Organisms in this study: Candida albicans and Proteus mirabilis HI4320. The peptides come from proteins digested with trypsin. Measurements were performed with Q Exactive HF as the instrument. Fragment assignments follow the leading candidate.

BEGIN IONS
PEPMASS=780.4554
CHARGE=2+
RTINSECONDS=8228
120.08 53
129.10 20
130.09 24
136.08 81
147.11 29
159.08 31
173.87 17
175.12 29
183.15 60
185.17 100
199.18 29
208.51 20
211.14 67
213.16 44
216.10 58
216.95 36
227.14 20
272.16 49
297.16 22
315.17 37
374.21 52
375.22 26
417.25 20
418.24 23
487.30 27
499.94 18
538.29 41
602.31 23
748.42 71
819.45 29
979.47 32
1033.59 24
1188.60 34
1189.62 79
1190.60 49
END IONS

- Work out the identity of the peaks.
  147.11 y1, 375.22 y3, 538.29 y4, 748.42 y6, 819.45 y7, 1033.59 y9, 213.16 b2, 129.10 y1-H2O, 130.09 y1-NH3, 185.17 a2, 315.17 VTN internal, 374.21 PLY internal, 602.31 PLYLD internal, 136.08 imm(Y)

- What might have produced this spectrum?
  1. IVTNVTLAPLYLDK | 99%

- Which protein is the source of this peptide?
  3-dehydroquinate synthase (aroB, B4F0B1, Proteus mirabilis), residues 39 to 52.